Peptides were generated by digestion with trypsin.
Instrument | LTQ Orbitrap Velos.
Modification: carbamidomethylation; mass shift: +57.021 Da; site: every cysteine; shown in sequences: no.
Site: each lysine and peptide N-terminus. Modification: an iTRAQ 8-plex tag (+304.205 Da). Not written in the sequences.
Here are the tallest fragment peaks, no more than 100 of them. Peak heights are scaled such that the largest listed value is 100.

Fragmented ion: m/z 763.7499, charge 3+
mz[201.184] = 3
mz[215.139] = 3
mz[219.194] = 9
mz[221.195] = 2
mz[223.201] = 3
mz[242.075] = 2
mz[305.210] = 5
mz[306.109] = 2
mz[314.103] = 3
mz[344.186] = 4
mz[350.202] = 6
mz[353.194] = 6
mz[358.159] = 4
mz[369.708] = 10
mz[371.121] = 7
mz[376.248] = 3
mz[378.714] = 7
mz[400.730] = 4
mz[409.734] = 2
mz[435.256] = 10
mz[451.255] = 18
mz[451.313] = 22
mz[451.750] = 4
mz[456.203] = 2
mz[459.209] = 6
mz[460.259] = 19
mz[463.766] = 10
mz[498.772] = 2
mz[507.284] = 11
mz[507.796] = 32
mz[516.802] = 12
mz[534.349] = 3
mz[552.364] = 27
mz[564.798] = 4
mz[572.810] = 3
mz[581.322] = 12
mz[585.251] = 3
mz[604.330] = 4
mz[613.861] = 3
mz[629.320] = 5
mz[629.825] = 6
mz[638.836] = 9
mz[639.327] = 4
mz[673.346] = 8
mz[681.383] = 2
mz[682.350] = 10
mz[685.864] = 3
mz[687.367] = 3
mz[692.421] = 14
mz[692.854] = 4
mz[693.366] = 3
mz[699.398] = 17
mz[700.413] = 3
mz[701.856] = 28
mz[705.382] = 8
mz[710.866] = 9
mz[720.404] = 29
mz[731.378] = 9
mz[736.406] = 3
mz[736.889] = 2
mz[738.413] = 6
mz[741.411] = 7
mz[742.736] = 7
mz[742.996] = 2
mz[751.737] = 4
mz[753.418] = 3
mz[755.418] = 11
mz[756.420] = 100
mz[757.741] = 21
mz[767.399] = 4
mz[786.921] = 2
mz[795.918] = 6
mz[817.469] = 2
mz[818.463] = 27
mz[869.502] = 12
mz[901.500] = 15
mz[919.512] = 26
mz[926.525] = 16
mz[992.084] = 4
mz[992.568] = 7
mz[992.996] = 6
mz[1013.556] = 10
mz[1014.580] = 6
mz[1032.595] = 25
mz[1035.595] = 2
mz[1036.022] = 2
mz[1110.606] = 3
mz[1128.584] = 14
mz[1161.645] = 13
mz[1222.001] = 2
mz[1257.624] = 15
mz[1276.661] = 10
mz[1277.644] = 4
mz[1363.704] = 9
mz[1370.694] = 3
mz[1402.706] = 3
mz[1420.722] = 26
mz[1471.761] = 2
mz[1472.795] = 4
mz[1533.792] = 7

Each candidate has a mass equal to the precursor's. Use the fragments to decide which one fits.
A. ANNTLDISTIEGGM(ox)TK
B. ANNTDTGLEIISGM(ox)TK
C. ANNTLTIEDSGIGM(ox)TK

C = ANNTLTIEDSGIGM(ox)TK.

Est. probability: 99%
Peak assignments: {"451.313": "y1+", "552.364": "y2+", "699.398": "y3+", "350.202": "y3++", "756.420": "y4+", "378.714": "y4++", "869.502": "y5+", "435.256": "y5++", "926.525": "y6+", "463.766": "y6++", "1013.556": "y7+", "507.284": "y7++", "1128.584": "y8+", "564.798": "y8++", "1257.624": "y9+", "629.320": "y9++", "1370.694": "y10+", "685.864": "y10++", "1471.761": "y11+", "376.248": "b1+", "604.330": "b3+", "705.382": "b4+", "818.463": "b5+", "919.512": "b6+", "1032.595": "b7+", "1161.645": "b8+", "1276.661": "b9+", "1363.704": "b10+", "1420.722": "b11+", "1533.792": "b12+", "534.349": "y2-H2O+", "681.383": "y3-H2O+", "692.421": "y4-CH4SO+", "738.413": "y4-H2O+", "369.708": "y4-H2O++", "498.772": "y7-NH3++", "687.367": "b4-H2O+", "901.500": "b6-H2O+", "1014.580": "b7-H2O+", "1402.706": "b11-H2O+", "757.741": "prec-H2O+++", "215.139": "internal-TL", "306.109": "internal-GM(ox)T", "358.159": "internal-IED", "459.209": "internal-TIED", "305.210": "cleaved tag", "629.825": "y9++ 13C"}